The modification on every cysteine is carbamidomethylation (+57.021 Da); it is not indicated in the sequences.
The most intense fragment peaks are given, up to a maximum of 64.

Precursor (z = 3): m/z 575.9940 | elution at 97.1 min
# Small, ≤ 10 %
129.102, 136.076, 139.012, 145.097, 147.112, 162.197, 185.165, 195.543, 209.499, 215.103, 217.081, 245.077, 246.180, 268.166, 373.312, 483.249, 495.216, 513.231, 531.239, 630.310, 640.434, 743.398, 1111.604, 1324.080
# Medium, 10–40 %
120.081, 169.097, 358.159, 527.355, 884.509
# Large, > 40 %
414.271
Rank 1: TASEAAVLVDELIPAVK
Posterior probability: 0.99
Modified residues: none
Monoisotopic mass: 1724.9560 Da
Intensity explained: 79%
Cleavages seen: 9 of 16
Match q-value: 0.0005
Neutral mass: 1724.960 Da
Order taken from the database: T1-A6, D10-E11, P14-A15
Annotated peaks: 129.102 = y1-H2O, 145.097 = a2, 147.112 = y1, 169.097 = internal PA, 215.103 = internal VD, 217.081 = internal SE, 245.077 = internal DE, 246.180 = y2, 268.166 = internal PAV, 358.159 = internal DEL, 414.271 = y4, 513.231 = b6-H2O, 527.355 = y5, 531.239 = b6, 630.310 = b7, 640.434 = y6, 743.398 = b8, 884.509 = y8

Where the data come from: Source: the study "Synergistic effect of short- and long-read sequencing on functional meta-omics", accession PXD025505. Sample conditions: organism: human gut metagenome; material: feces; clinical group: healthy; extract: protein fraction from sequential DNA/RNA/protein extraction, in-gel tryptic digest. Peptides were generated by digestion with trypsin. The instrument was Q Exactive HF.